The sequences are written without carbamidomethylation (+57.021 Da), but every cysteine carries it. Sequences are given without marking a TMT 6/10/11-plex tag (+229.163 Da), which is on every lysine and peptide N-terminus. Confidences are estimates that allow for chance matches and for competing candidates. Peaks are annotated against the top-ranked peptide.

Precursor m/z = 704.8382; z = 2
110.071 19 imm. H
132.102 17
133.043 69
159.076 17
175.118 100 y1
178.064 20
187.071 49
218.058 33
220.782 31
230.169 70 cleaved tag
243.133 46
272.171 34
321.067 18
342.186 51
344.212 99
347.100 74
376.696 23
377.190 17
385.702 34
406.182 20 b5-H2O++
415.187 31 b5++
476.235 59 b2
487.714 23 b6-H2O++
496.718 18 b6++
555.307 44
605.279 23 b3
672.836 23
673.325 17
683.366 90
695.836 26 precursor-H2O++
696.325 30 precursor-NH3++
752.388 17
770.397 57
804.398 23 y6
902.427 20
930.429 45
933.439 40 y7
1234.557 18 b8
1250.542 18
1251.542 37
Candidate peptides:
* MDEHSYLER - 0.99
Mods: only the fixed ones | Elemental formula: C57[13C]4H94N15[15N]O20S | Intensity explained: 33% | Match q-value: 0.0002 | From protein: GAF domain-containing protein (DQK91_06340, A0A6P1ZLT8) | Protein positions: 1-9
Apparently also in the isolation window: NPNQSCCGEL [z=2] - 132.102 = y1, 555.307 = b3, 683.366 = b4, 770.397 = b5, 930.429 = b6

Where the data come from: Sample organism: Oceanidesulfovibrio marinus. Sample details: run type: fraction series; strain: CS1; material: cells. Proteolysis was carried out with trypsin. Instrument and fragmentation method: Q Exactive Plus, HCD.